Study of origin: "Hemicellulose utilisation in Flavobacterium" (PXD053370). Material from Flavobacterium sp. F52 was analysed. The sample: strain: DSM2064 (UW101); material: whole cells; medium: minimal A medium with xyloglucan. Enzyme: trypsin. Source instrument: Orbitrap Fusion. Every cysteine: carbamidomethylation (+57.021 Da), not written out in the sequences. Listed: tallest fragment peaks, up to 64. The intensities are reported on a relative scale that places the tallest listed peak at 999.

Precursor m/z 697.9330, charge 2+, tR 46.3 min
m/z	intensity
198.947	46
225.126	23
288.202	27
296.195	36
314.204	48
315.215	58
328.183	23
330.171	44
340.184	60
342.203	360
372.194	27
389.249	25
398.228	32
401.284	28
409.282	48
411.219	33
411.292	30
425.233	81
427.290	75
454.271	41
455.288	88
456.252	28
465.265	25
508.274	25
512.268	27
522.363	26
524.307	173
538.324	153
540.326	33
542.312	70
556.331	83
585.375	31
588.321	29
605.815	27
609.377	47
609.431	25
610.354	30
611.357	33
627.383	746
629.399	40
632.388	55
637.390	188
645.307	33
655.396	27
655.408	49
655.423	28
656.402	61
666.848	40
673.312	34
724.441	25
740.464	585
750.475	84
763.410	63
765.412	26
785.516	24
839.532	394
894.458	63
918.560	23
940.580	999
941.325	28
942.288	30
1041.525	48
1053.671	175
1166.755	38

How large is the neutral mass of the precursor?
It is 1393.851 Da, since (m/z − 1.00728) × 2 gives that value.

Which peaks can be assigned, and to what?
940.580 y8, 627.383 y5, 740.464 y6, 839.532 y7, 342.203 b3, 637.390 b6-H2O, 1053.671 y9, 538.324 b5-H2O, 455.288 b4, 750.475 b7-H2O, 556.331 b5, 427.290 a4, 340.184 LPE internal, 632.388 y11-H2O²⁺, 655.408 b6, 314.204 a3, 609.377 y5-H2O, 1166.755 y10, 610.354 y5-NH3, 401.284 y3, 288.202 y2

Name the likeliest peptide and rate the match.
IDIITVLPELLR
Reliability: 0.99

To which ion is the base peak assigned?
Peak at m/z 940.580, assigned y8: the last 8 residues (TVLPELLR), charge 1+.

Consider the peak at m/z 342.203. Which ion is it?
m/z 342.203 is identified as b3, representing the first 3 residues (IDI), charge 1+.